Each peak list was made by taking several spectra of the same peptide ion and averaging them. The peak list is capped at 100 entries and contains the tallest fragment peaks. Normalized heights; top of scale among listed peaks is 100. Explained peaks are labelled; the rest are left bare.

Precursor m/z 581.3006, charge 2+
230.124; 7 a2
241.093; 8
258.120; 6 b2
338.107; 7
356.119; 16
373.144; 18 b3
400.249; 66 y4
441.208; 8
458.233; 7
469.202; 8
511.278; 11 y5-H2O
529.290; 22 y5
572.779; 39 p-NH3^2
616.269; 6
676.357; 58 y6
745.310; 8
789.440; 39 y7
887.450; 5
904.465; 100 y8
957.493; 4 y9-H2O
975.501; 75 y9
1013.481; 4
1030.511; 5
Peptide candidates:
* WADLFEPGVK (high)
Monoisotopic mass: 1160.5866 Da | Explained intensity: 84% | Cleavages seen: 6 of 9 | Order not fixed by the main ion series: P7-K10

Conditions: The sample analysed here came from Zea mays. The data were collected using CID fragmentation.